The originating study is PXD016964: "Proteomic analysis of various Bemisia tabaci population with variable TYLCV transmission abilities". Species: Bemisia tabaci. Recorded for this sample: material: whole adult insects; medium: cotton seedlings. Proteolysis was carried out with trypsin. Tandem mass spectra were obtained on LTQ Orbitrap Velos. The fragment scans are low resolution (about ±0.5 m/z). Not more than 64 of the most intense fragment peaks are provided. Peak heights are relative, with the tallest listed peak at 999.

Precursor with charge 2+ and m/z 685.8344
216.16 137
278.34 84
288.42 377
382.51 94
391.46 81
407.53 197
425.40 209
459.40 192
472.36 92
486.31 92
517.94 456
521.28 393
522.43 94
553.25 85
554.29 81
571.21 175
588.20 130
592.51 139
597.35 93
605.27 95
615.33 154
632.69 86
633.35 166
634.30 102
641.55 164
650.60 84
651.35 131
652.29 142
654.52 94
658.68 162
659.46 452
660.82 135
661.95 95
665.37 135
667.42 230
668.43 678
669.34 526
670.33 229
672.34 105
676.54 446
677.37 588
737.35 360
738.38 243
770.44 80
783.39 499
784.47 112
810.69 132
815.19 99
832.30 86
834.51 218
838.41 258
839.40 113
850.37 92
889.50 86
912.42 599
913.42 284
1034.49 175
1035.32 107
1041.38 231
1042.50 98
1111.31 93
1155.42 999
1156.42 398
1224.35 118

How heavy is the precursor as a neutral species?
The value is 1369.654 Da, the product of (m/z − 1.00728) and 2.

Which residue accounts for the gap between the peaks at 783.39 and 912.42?
Delta = 129.03; match: glutamate (E) (residue mass 129.04).

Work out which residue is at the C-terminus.
Lysine, written K.

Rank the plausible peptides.
SQNEEVYNFLK (confidence 99%)

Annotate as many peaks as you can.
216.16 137 b2
278.34 84 ?
288.42 377 ?
382.51 94 ?
391.46 81 ?
407.53 197 ?
425.40 209 ?
459.40 192 ?
472.36 92 ?
486.31 92 ?
517.94 456 ?
521.28 393 y4
522.43 94 y4 13C
553.25 85 ?
554.29 81 ?
571.21 175 b5-NH3
588.20 130 b5
592.51 139 ?
597.35 93 ?
605.27 95 ?
615.33 154 ?
632.69 86 ?
633.35 166 ?
634.30 102 ?
641.55 164 ?
650.60 84 ?
651.35 131 ?
652.29 142 ?
654.52 94 ?
658.68 162 ?
659.46 452 ?
660.82 135 ?
661.95 95 ?
665.37 135 ?
667.42 230 ?
668.43 678 ?
669.34 526 ?
670.33 229 ?
672.34 105 ?
676.54 446 precursor-H2O 2+
677.37 588 ?
737.35 360 ?
738.38 243 ?
770.44 80 ?
783.39 499 y6
784.47 112 y6 13C
810.69 132 ?
815.19 99 ?
832.30 86 b7-H2O
834.51 218 ?
838.41 258 ?
839.40 113 ?
850.37 92 b7
889.50 86 ?
912.42 599 y7
913.42 284 y7 13C
1034.49 175 ?
1035.32 107 ?
1041.38 231 y8
1042.50 98 y8 13C
1111.31 93 b9
1155.42 999 y9
1156.42 398 y9 13C
1224.35 118 b10